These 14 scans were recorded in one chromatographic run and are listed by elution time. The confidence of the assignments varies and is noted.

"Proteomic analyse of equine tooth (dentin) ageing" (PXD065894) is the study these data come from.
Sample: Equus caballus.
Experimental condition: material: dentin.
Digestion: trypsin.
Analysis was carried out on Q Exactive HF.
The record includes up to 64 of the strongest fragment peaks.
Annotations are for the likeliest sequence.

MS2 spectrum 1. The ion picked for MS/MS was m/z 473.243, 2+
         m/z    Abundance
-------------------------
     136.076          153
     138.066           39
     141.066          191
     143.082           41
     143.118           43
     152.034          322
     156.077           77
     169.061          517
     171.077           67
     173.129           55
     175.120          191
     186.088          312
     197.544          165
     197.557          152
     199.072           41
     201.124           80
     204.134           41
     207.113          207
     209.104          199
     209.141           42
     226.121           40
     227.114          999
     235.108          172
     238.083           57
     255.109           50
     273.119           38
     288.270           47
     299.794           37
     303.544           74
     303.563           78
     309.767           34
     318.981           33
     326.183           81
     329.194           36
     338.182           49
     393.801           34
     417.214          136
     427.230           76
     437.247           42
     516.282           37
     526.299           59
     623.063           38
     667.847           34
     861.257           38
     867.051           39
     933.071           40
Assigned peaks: b2-NH3+ = 169.061 | b2+ = 186.088 | y2-H2O+ = 209.104 | y2+ = 227.114 | b3-H2O+ = 255.109 | b3+ = 273.119 | y3+ = 326.183 | TVH internal = 338.182 | y4+ = 427.230 | y5+ = 526.299
Shortlist:
1. GQSFVTVHA, confident, 99%
Mods: none
Theoretical neutral mass: 944.4716 Da
Organism: Equus caballus

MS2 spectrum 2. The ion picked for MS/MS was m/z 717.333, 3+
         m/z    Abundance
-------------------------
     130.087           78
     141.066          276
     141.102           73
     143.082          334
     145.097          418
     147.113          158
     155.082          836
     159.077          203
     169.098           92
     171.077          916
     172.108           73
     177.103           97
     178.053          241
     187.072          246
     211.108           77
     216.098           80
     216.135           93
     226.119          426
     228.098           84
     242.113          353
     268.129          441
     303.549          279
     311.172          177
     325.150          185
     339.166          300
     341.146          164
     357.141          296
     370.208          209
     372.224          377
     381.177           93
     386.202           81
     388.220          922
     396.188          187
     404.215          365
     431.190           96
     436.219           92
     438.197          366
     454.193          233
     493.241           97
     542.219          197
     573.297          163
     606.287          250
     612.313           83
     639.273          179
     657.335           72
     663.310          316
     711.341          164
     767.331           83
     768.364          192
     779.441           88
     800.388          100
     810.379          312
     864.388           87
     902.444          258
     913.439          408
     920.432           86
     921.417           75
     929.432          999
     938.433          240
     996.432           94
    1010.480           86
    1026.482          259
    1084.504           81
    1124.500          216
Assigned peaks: y1-NH3+ = 130.087 | y1+ = 147.113 | a2+ = 159.077 | b2+ = 187.072 | GPA internal = 226.119 | P[+15.9949]GA internal = 242.113 | P[+15.9949]GP internal = 268.129 | GPP[+15.9949]G internal = 325.150 | P[+15.9949]GPA internal = 339.166 | b4+ = 357.141 | y4-H2O+ = 370.208 | P[+15.9949]GPP[+15.9949] internal = 381.177 | y4+ = 388.220 | P[+15.9949]GPAG internal = 396.188 | PP[+15.9949]GPA internal = 436.219 | P[+15.9949]GPP[+15.9949]G internal = 438.197 | b5+ = 454.193 | PP[+15.9949]GPAG internal = 493.241 | P[+15.9949]GADGQ internal = 542.219 | y6+ = 573.297 | y10+ = 929.432 | b11+ = 996.432 | y11+ = 1026.482 | b13+ = 1124.500
Shortlist:
1. GEP[+15.9949]GPP[+15.9949]GPAGFAGPP[+15.9949]GADGQP[+15.9949]GAK, doubtful, 30%
2. another sequence or form, leaning, 70%

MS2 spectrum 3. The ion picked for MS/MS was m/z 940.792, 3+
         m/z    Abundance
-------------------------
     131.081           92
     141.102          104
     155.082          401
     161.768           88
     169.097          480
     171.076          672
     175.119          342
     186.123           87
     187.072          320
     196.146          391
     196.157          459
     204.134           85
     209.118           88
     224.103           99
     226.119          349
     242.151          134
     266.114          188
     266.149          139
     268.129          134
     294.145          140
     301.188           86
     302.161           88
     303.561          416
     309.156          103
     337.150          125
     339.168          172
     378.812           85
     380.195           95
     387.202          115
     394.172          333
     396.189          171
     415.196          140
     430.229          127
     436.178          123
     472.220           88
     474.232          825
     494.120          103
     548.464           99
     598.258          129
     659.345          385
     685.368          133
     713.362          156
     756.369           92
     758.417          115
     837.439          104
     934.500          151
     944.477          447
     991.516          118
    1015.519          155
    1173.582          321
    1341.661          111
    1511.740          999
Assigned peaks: y1+ = 175.119 | b2+ = 187.072 | GPA internal = 226.119 | GPP[+15.9949] internal = 268.129 | AGPP[+15.9949] internal = 339.168 | P[+15.9949]GPAG internal = 396.189 | PP[+15.9949]GF internal = 415.196 | y4+ = 474.232 | y6+ = 659.345 | y16++ = 756.369 | y7+ = 758.417 | y9+ = 944.477 | y10+ = 1015.519 | y12+ = 1173.582 | y14+ = 1341.661 | y16+ = 1511.740
Shortlist:
1. GEQGPAGPP[+15.9949]GFQGLP[+15.9949]GPAGTAGEVGKP[+15.9949]GER, doubtful, 35%
2. another sequence or form, leaning, 65%

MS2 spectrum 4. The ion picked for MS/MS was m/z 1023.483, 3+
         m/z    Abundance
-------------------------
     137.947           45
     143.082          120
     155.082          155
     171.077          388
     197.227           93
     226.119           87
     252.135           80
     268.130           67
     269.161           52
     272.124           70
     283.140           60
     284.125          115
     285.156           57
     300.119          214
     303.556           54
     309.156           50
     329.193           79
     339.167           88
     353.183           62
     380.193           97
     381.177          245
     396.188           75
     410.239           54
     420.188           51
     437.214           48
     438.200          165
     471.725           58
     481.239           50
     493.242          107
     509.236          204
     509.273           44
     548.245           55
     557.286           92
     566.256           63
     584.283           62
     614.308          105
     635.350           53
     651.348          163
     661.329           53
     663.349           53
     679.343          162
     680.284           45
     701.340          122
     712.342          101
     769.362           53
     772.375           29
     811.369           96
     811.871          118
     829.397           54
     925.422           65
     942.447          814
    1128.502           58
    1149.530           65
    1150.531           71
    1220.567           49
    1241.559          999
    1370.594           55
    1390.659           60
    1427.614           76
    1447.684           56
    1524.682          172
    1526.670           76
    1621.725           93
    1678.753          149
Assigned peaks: P[+15.9949]G-CO internal = 143.082 | GP internal = 155.082 | P[+15.9949]G internal = 171.077 | PQ internal = 226.119 | PGP internal = 252.135 | P[+15.9949]GP internal = 268.130 | GPQ internal = 283.140 | PGE internal = 284.125 | GEP[+15.9949] internal = 300.119 | GPPG internal = 309.156 | y3+ = 329.193 | PP[+15.9949]GA internal = 339.167 | PGPQ internal = 380.193 | P[+15.9949]GPP[+15.9949] internal = 381.177 | P[+15.9949]GAPG internal = 396.188 | PGPQG internal = 437.214 | P[+15.9949]GPP[+15.9949]G internal = 438.200 | y10++ = 471.725 | PP[+15.9949]GAPG internal = 493.242 | P[+15.9949]GPP[+15.9949]GA internal = 509.236 | y5+ = 557.286 | PGPQGF internal = 584.283 | y6+ = 614.308 | a8+ = 651.348 | b8-H2O+ = 661.329 | b8+ = 679.343 | y7+ = 701.340 | y8+ = 772.375 | y17++ = 811.369 | y17++ 13C = 811.871 | y9+ = 829.397 | y10-NH3+ = 925.422 | y10+ = 942.447 | y12+ = 1128.502 | y13+ = 1241.559 | y14+ = 1370.594 | b15+ = 1390.659 | y15+ = 1427.614 | b16+ = 1447.684 | y16+ = 1524.682 | y17+ = 1621.725 | y18+ = 1678.753
Shortlist:
1. GLP[+15.9949]GPP[+15.9949]GAPGPQGFQGPPGEP[+15.9949]GEP[+15.9949]GASGPMGPR, doubtful, 30%
2. another sequence or form, leaning, 70%

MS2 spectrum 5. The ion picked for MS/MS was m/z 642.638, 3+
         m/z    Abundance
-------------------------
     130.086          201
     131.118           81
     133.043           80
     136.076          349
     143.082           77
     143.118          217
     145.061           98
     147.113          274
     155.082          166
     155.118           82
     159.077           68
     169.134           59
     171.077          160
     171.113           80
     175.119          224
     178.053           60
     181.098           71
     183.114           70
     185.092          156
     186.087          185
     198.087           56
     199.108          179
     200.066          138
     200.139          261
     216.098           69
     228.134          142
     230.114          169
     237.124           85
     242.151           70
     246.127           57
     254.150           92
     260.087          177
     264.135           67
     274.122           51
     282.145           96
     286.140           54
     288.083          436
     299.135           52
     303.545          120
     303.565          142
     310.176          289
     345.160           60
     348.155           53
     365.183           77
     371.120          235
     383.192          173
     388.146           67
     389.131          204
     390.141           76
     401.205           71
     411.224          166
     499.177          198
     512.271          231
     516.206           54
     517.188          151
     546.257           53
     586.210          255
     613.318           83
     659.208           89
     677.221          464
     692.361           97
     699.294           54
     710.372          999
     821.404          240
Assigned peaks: y1-NH3+ = 130.086 | imm. C(cam) = 133.043 | imm. Y = 136.076 | a1+ = 145.061 | y1+ = 147.113 | PT-CO internal = 171.113 | PT-H2O internal = 181.098 | AN internal = 186.087 | PT internal = 199.108 | NL-CO internal = 200.139 | NL internal = 228.134 | TQ internal = 230.114 | LQ internal = 242.151 | C[+57.0215]L-CO internal = 246.127 | a2+ = 260.087 | C[+57.0215]L internal = 274.122 | b2+ = 288.083 | y2+ = 310.176 | C[+57.0215]LA internal = 345.160 | b3-H2O+ = 371.120 | b3+ = 389.131 | PTTT internal = 401.205 | y3+ = 411.224 | b4-H2O+ = 499.177 | y4+ = 512.271 | b4+ = 517.188 | y5+ = 613.318 | b5-H2O+ = 659.208 | b5+ = 677.221 | y6-H2O+ = 692.361 | y6+ = 710.372 | y7-NH3+ = 821.404
Shortlist:
1. [+57.0215]-DDTQC[+57.0215]LANLQPTTTYK, leaning, 75%
2. another sequence or form, doubtful, 25%

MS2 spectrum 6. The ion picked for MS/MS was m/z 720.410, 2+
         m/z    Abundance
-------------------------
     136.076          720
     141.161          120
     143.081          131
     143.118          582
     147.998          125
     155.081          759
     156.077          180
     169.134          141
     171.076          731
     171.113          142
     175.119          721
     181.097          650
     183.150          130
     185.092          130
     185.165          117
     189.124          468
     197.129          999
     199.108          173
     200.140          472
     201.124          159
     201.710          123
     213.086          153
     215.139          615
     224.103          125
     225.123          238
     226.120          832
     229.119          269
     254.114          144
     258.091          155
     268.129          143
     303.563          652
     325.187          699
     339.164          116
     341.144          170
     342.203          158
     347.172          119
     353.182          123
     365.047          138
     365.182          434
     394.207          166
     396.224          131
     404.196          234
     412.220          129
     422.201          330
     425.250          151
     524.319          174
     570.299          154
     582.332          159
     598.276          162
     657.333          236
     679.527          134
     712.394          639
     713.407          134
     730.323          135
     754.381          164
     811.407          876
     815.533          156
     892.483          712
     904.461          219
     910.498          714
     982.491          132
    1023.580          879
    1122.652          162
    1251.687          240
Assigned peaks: y2-H2O+ = 171.113 | y2+ = 189.124 | b2+ = 200.140 | PQV internal = 325.187 | LVE internal = 342.203 | b8-H2O++ = 396.224 | PQVS internal = 412.220 | b4+ = 425.250 | b5+ = 524.319 | b7+ = 712.394 | b9-H2O+ = 892.483 | b9+ = 910.498 | b10+ = 1023.580 | b11+ = 1122.652 | b12+ = 1251.687
Shortlist:
1. KAPQVSTPTLVEIG, confident, 99%
Mods: none
Theoretical neutral mass: 1438.8031 Da
Organism: Equus caballus

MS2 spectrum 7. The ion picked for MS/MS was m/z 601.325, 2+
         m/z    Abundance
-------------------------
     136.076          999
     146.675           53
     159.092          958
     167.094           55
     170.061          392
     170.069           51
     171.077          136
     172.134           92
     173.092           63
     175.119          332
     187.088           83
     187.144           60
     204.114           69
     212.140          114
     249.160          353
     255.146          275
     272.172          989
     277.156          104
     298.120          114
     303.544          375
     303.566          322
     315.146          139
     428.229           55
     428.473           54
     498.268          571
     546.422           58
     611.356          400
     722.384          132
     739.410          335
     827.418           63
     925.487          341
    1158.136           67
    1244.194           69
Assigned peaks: imm. Y = 136.076 | imm. W = 159.092 | y1+ = 175.119 | a2+ = 249.160 | y2-NH3+ = 255.146 | y2+ = 272.172 | b2+ = 277.156 | WQ internal = 315.146 | WQL internal = 428.229 | y4+ = 498.268 | y5+ = 611.356 | y6-NH3+ = 722.384 | y6+ = 739.410 | y7+ = 925.487
Shortlist:
1. LYWQLPEPR, confident, 99%
Mods: none
Theoretical neutral mass: 1200.6291 Da

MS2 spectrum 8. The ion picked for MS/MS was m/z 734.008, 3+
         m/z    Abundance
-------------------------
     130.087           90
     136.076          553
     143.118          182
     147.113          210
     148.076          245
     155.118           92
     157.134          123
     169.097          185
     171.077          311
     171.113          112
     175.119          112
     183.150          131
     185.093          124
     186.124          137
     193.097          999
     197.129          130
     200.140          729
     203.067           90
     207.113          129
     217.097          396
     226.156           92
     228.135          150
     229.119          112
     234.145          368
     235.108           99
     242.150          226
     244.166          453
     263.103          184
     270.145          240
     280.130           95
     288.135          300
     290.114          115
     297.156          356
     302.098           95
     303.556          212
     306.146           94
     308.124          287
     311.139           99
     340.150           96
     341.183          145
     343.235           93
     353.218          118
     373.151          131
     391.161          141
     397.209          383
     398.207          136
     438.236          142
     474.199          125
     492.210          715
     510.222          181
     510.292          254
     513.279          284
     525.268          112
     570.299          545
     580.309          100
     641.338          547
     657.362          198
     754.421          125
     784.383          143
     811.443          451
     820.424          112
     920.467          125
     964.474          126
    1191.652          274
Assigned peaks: y1-NH3+ = 130.087 | imm. Y = 136.076 | y1+ = 147.113 | a1+ = 193.097 | y2+ = 234.145 | TPA internal = 270.145 | a2+ = 280.130 | b2-H2O+ = 290.114 | PAQ internal = 297.156 | b2+ = 308.124 | b3-H2O+ = 391.161 | y3+ = 397.209 | TPAQ internal = 398.207 | b4-H2O+ = 492.210 | b4+ = 510.222 | y4+ = 510.292 | PAQLD internal = 525.268 | y5+ = 657.362 | y6+ = 820.424 | y8+ = 964.474
Shortlist:
1. [+57.0215]-YSTTPAQLDSDGSYFLYSK, leaning, 75%
2. another sequence or form, doubtful, 25%

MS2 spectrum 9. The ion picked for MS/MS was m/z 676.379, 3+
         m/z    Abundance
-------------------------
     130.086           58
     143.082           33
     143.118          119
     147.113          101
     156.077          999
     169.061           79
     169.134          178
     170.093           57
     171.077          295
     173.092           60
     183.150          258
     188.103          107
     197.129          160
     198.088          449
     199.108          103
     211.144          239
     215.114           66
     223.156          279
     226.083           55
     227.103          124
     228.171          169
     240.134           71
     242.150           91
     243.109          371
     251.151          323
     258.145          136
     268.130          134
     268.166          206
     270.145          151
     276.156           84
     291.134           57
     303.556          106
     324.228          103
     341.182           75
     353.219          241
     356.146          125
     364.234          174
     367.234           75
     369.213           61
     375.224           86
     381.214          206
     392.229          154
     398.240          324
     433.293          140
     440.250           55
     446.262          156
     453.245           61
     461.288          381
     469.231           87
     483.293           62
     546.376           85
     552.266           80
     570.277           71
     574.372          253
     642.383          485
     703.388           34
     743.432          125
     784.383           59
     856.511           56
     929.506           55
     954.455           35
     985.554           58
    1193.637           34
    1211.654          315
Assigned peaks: y1-NH3+ = 130.086 | y1+ = 147.113 | a2+ = 215.114 | b2-NH3+ = 226.083 | b2+ = 243.109 | y2-H2O+ = 258.145 | PVA internal = 268.166 | y2+ = 276.156 | PIL internal = 324.228 | PEE internal = 356.146 | ILH internal = 364.234 | PVAV internal = 367.234 | TPVA internal = 369.213 | y3+ = 375.224 | y4+ = 446.262 | b4+ = 453.245 | PILH internal = 461.288 | IPEE internal = 469.231 | PEELT internal = 570.277 | PILHI internal = 574.372 | y6+ = 642.383 | b6+ = 703.388 | y7+ = 743.432 | y8+ = 856.511 | y9+ = 985.554 | y11-H2O+ = 1193.637 | y11+ = 1211.654
Shortlist:
1. [+57.0215]-ANPILHIPEELTPVAVEK, leaning, 70%
2. another sequence or form, doubtful, 30%

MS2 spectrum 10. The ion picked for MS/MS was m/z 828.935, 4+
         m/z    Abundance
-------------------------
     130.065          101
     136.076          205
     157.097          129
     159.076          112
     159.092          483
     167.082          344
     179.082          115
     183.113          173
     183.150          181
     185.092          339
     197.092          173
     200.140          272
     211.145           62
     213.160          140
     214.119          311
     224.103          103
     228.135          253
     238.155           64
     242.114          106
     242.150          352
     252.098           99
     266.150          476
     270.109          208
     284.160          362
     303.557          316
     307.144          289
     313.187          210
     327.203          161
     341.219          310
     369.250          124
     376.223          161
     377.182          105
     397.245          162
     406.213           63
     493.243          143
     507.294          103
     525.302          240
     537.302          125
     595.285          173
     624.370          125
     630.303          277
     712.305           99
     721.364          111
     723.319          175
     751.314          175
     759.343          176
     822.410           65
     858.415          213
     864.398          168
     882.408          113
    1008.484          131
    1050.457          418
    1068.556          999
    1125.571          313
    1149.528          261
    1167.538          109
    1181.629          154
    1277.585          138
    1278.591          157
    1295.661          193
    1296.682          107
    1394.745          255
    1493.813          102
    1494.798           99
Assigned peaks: PS-CO internal = 157.097 | a1+ = 159.076 | imm. W = 159.092 | PS-H2O internal = 167.082 | LP-CO internal = 183.150 | PS internal = 185.092 | VQ-CO internal = 200.140 | LP internal = 211.145 | VL internal = 213.160 | VN internal = 214.119 | VQ internal = 228.135 | LQ internal = 242.150 | PSV-H2O internal = 266.150 | b2-H2O+ = 270.109 | PSV internal = 284.160 | y2+ = 307.144 | VVN internal = 313.187 | QVV internal = 327.203 | VLQ internal = 341.219 | PSVL internal = 397.245 | y3+ = 406.213 | y4+ = 493.243 | PSVLQ internal = 525.302 | PSVLQV internal = 624.370 | y5+ = 630.303 | b6-H2O+ = 751.314 | y6+ = 759.343 | y7+ = 858.415 | b7-H2O+ = 864.398 | b7+ = 882.408 | b9-H2O+ = 1050.457 | y9+ = 1068.556 | b10-H2O+ = 1149.528 | b10+ = 1167.538 | y10+ = 1181.629 | b11-H2O+ = 1277.585 | b11-NH3+ = 1278.591 | y11+ = 1295.661 | y12+ = 1394.745 | y13+ = 1493.813 | b27-H2O++ = 1494.798
Shortlist:
1. E[+57.0215]TWTGHIGEVQPSVLQVVNLPIVEHSVC[+57.0215]K, doubtful, 20%
2. [+57.0215]-ETWTGHIGEVQPSVLQVVNLPIVEHSVC[+57.0215]K, doubtful, 10%
3. another sequence or form, leaning, 70%
The site of the modification is ambiguous.

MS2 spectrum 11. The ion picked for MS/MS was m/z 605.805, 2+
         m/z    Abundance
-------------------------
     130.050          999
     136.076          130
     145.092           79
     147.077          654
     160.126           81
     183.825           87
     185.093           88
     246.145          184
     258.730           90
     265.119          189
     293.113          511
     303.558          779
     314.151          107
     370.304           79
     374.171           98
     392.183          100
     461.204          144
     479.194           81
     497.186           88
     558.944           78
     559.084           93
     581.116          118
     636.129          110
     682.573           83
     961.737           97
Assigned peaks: y1-NH3+ = 130.050 | imm. Y = 136.076 | y1+ = 147.077 | PS internal = 185.093 | y2+ = 246.145 | a2+ = 265.119 | b2+ = 293.113 | b3-H2O+ = 374.171 | b3+ = 392.183 | PSFE internal = 461.204
Shortlist:
1. EYVLPSFEVQ, leaning, 65%
2. another sequence or form, doubtful, 35%

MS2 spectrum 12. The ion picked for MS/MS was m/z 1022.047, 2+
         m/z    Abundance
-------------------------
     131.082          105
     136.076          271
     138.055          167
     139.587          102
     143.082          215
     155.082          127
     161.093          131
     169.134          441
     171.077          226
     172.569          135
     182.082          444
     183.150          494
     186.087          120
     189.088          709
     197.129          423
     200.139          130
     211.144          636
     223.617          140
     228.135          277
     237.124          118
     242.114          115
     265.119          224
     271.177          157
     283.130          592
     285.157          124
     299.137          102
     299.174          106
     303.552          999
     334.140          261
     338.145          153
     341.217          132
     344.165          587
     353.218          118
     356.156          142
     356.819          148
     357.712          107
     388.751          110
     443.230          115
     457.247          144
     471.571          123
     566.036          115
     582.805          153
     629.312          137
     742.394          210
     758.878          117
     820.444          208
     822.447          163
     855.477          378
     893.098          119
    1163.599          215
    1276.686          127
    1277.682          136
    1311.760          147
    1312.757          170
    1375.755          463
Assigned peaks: imm. Y = 136.076 | y1+ = 182.082 | a2+ = 183.150 | GGA internal = 186.087 | b2+ = 211.144 | GGL internal = 228.135 | y2-H2O+ = 265.119 | y2+ = 283.130 | GGGL internal = 285.157 | LGGA internal = 299.174 | PVM[+15.9949] internal = 344.165 | PVM[+15.9949]V internal = 443.230 | b4+ = 457.247 | PVM[+15.9949]VW internal = 629.312 | b6+ = 742.394 | b7+ = 855.477 | b11+ = 1163.599 | b12+ = 1276.686 | b12+ 13C = 1277.682 | b13-CH4SO+ = 1311.760 | b13-CH4SO+ 13C = 1312.757 | b13+ = 1375.755
Shortlist:
1. LPVM[+15.9949]VWIHGGGLVLGGASTY, fairly confident, 90%
Mods: oxidation on M4
Theoretical neutral mass: 2042.0659 Da
Organism: Equus caballus

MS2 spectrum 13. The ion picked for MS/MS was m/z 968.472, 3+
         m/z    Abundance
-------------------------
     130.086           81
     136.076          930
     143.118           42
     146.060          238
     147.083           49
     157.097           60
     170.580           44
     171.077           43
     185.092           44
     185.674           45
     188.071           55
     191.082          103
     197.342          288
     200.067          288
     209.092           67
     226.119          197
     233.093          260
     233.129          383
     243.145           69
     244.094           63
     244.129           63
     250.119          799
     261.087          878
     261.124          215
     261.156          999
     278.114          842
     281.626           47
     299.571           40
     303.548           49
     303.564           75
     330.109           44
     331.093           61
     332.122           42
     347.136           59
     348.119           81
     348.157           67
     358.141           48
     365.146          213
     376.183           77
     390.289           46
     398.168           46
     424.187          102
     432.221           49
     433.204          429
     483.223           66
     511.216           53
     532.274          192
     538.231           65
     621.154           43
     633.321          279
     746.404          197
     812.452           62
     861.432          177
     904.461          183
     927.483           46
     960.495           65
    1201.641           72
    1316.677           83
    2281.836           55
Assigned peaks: y1-NH3+ = 130.086 | imm. Y = 136.076 | VG internal = 157.097 | SP internal = 185.092 | PY-CO internal = 233.129 | y2-H2O+ = 243.145 | DQ internal = 244.094 | y2-NH3+ = 244.129 | a2+ = 250.119 | b2-NH3+ = 261.087 | PY internal = 261.124 | y2+ = 261.156 | b2+ = 278.114 | b3-H2O+ = 347.136 | b3-NH3+ = 348.119 | YSP internal = 348.157 | b3+ = 365.146 | y3+ = 376.183 | PYY internal = 424.187 | y4+ = 433.204 | YSPY internal = 511.216 | y5+ = 532.274 | PYYN internal = 538.231 | y6+ = 633.321 | y7+ = 746.404 | y8+ = 861.432 | y9+ = 960.495 | y11+ = 1201.641 | y12+ = 1316.677
Shortlist:
1. NYSPYYNTIDDLKDQIVDLTVGN[+0.9840]NK, confident, 98%
Mods: deamidation on N23
Theoretical neutral mass: 2902.3872 Da
Organism: Homo sapiens

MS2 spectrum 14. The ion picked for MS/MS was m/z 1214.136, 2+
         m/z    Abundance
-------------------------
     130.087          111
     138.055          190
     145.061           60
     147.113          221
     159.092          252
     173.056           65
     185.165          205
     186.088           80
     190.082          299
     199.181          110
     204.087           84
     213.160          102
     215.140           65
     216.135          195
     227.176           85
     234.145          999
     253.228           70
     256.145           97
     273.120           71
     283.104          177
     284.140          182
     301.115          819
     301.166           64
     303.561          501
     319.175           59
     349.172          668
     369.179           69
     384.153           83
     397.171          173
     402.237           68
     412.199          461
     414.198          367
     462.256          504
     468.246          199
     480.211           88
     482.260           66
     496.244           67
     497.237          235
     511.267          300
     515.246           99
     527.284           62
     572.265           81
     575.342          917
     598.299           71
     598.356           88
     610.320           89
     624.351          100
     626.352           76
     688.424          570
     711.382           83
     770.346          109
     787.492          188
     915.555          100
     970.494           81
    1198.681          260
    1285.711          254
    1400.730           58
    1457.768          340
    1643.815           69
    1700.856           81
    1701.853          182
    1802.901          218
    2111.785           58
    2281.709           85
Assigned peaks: y1-NH3+ = 130.087 | N[+0.9840]G-CO internal = 145.061 | y1+ = 147.113 | imm. W = 159.092 | N[+0.9840]G internal = 173.056 | a2+ = 185.165 | GQ internal = 186.088 | IL-CO internal = 199.181 | b2+ = 213.160 | LT internal = 215.140 | y2-H2O+ = 216.135 | IL internal = 227.176 | y2+ = 234.145 | PW-CO internal = 256.145 | PW internal = 284.140 | N[+0.9840]GQ internal = 301.115 | y3+ = 349.172 | PWQ internal = 412.199 | N[+0.9840]GQL internal = 414.198 | y4+ = 462.256 | b5-NH3+ = 496.244 | PWQV internal = 511.267 | y5+ = 575.342 | a6+ = 598.356 | PWQVI internal = 624.351 | b6+ = 626.352 | y6+ = 688.424 | y7+ = 787.492 | y8+ = 915.555 | b9+ = 970.494 | y10+ = 1198.681 | y11+ = 1285.711 | y12+ = 1400.730 | y13+ = 1457.768 | y14+ = 1643.815 | y15+ = 1700.856
Shortlist:
1. LVN[+0.9840]GQLTGWGDSPWQVILLDSK, leaning, 80%
2. LVNGQ[+0.9840]LTGWGDSPWQVILLDSK, doubtful, 5%
The site of the modification is ambiguous.
Organism: Equus caballus